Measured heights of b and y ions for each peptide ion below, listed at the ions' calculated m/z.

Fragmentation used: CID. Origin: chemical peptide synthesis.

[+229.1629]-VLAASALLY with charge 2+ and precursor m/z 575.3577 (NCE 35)
295.165 0.308 [y2], 566.318 0.462 [y5]
742.466 0.308 [b6], 855.550 1.000 [b7]

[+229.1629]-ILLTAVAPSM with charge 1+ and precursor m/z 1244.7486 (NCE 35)
456.338 0.040 [b2], 569.422 0.090 [b3]
670.470 0.120 [b4], 741.507 0.260 [b5]
840.576 0.560 [b6], 911.613 1.000 [b7]
1095.698 0.030 [b9]

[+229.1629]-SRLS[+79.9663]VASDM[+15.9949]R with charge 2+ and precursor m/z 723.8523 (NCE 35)
317.202 0.010 [b1], 322.154 0.910 [y2]
431.162 0.020 [y7 2+], 437.181 0.030 [y3]
473.303 0.060 [b2], 524.213 0.070 [y4]
563.279 0.010 [b8 2+], 586.387 0.070 [b3]
595.250 0.100 [y5], 636.796 0.020 [b9 2+]
694.319 0.210 [y6], 753.386 0.020 [b4]
852.454 0.060 [b5], 861.317 0.080 [y7]
923.491 0.080 [b6], 974.401 0.020 [y8]
1010.523 0.030 [b7], 1125.550 1.000 [b8]
1130.502 0.010 [y9], 1272.586 0.020 [b9]

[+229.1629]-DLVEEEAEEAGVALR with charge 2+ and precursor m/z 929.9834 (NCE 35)
288.203 0.010 [y2], 345.197 0.540 [b1]
359.240 0.070 [y3], 458.309 0.600 [y4]
515.330 0.120 [y5], 557.350 0.630 [b3]
586.367 0.690 [y6], 587.291 0.080 [y11 2+]
686.392 0.690 [b4], 715.410 0.450 [y7]
757.888 0.020 [y14 2+], 815.435 0.650 [b5]
844.452 0.230 [y8], 915.489 0.670 [y9]
944.477 0.600 [b6], 1015.515 0.430 [b7]
1044.532 0.560 [y10], 1144.557 0.550 [b8]
1173.575 0.710 [y11], 1273.600 0.590 [b9]
1302.617 1.000 [y12], 1344.637 0.250 [b10]
1401.658 0.820 [b11], 1500.727 0.200 [b12]
1514.770 0.530 [y14], 1571.764 0.150 [b13]
1684.848 0.120 [b14]

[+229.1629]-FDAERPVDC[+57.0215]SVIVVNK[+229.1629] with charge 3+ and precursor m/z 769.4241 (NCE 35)
344.731 0.011 [y4 2+], 376.276 0.101 [y1]
377.239 0.056 [b1], 424.727 0.056 [b5 2+]
473.253 0.146 [b6 2+], 490.319 0.101 [y2]
492.266 0.214 [b2], 522.787 0.034 [b7 2+]
563.303 0.022 [b3], 580.301 1.000 [b8 2+]
589.387 0.180 [y3], 631.852 0.011 [y9 2+]
660.316 0.045 [b9 2+], 681.387 0.011 [y10 2+]
688.456 0.191 [y4], 692.345 0.101 [b4]
703.832 0.101 [b10 2+], 729.913 0.034 [y11 2+]
753.366 0.303 [b11 2+], 801.540 0.146 [y5]
807.964 0.079 [y12 2+], 809.908 0.247 [b12 2+]
848.446 0.022 [b5], 859.443 0.225 [b13 2+]
872.485 0.011 [y13 2+], 900.608 0.034 [y6]
908.003 0.315 [y14 2+], 908.977 0.169 [b14 2+]
965.998 0.079 [b15 2+], 987.640 0.034 [y7]
1147.671 0.281 [y8], 1159.594 0.034 [b8]
1262.698 0.011 [y9], 1458.819 0.011 [y11]

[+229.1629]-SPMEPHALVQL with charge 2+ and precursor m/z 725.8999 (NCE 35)
260.160 0.010 [y2], 317.202 0.020 [b1]
359.229 0.020 [y3], 454.729 0.160 [b6 2+]
472.313 0.020 [y4], 490.247 0.440 [b7 2+]
519.276 0.010 [y9 2+], 543.350 0.020 [y5]
545.295 0.020 [b3], 546.789 0.710 [b8 2+]
567.802 0.040 [y10 2+], 596.323 0.800 [b9 2+]
660.353 1.000 [b10 2+], 674.338 0.300 [b4]
680.409 0.030 [y6], 771.391 0.010 [b5]
777.462 0.150 [y7], 908.450 0.070 [b6]
979.487 0.060 [b7], 1092.571 0.070 [b8]
1134.598 0.020 [y10], 1191.639 0.070 [b9]

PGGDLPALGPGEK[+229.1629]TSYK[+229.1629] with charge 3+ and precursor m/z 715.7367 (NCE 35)
327.130 0.080 [b4], 376.276 0.020 [y1]
440.214 0.080 [b5], 539.339 0.010 [y2]
542.842 0.060 [y5 2+], 607.363 0.050 [y6 2+]
608.304 0.030 [b7], 626.371 0.010 [y3]
635.874 0.030 [y7 2+], 684.400 0.150 [y8 2+]
727.419 0.020 [y4], 760.420 0.010 [b14 2+]
769.453 0.070 [y10 2+], 778.409 0.020 [b9]
803.936 0.010 [b15 2+], 804.972 0.050 [y11 2+]
853.498 1.000 [y12 2+], 885.467 0.010 [b16 2+]
910.040 0.120 [y13 2+], 967.554 0.010 [y14 2+]
996.064 0.090 [y15 2+], 1024.575 0.020 [y16 2+]
1270.741 0.010 [y7]

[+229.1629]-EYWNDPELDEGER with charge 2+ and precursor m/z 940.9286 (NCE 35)
359.213 0.420 [b1], 361.183 0.290 [y3]
472.720 0.150 [y8 2+], 490.226 1.000 [y4]
522.276 0.550 [b2], 605.253 0.090 [y5]
680.294 0.170 [y11 2+], 708.355 0.470 [b3]
718.337 0.550 [y6], 822.398 0.510 [b4]
847.379 0.040 [y7], 937.425 0.010 [b5]
944.432 0.920 [y8], 1059.459 0.080 [y9]
1163.521 0.200 [b7], 1173.502 0.120 [y10]
1276.605 0.090 [b8], 1359.581 0.150 [y11]
1391.632 0.580 [b9], 1520.674 0.160 [b10]
1522.645 0.170 [y12], 1706.738 0.110 [b12]

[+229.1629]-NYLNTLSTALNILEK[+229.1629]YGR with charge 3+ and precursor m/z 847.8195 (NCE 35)
344.213 0.211 [b1], 376.734 0.719 [y4 2+]
395.204 0.123 [y3], 441.256 0.105 [y5 2+]
497.798 0.123 [y6 2+], 507.276 0.351 [b2]
554.340 0.158 [y7 2+], 611.361 0.140 [y8 2+]
620.361 0.474 [b3], 667.903 0.263 [y9 2+]
703.422 0.140 [y10 2+], 734.403 1.000 [b4]
752.462 0.474 [y4], 753.946 0.246 [y11 2+]
797.462 0.526 [y12 2+], 835.451 0.544 [b5]
881.504 0.351 [y5], 904.528 0.246 [y14 2+]
948.535 0.386 [b6], 961.549 0.509 [y15 2+]
994.588 0.491 [y6], 1018.091 0.333 [y16 2+]
1035.567 0.228 [b7], 1074.127 0.211 [b15 2+]
1099.623 0.456 [y17 2+], 1107.672 0.263 [y7]
1136.615 0.140 [b8], 1155.659 0.211 [b16 2+]
1184.170 0.597 [b17 2+], 1207.652 0.246 [b9]
1221.715 0.368 [y8], 1320.736 0.140 [b10]
1334.799 0.211 [y9], 1405.836 0.070 [y10]
1434.779 0.053 [b11], 1506.884 0.035 [y11]
1547.863 0.035 [b12], 1593.916 0.105 [y12]
1660.947 0.035 [b13], 1707.000 0.018 [y13]

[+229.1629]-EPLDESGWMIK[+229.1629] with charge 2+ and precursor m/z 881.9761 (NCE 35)
359.213 0.550 [b1], 376.276 0.370 [y1]
456.266 0.040 [b2], 489.360 0.170 [y2]
569.350 0.040 [b3], 620.400 0.210 [y3]
684.377 1.000 [b4], 702.873 0.140 [y10 2+]
806.480 0.110 [y4], 813.419 0.160 [b5]
863.501 0.150 [y5], 900.451 0.040 [b6]
950.533 0.240 [y6], 957.473 0.100 [b7]
1079.576 0.720 [y7], 1143.552 0.110 [b8]
1194.603 0.070 [y8], 1274.592 0.100 [b9]
1307.687 0.020 [y9], 1387.677 0.170 [b10]
1404.740 0.560 [y10]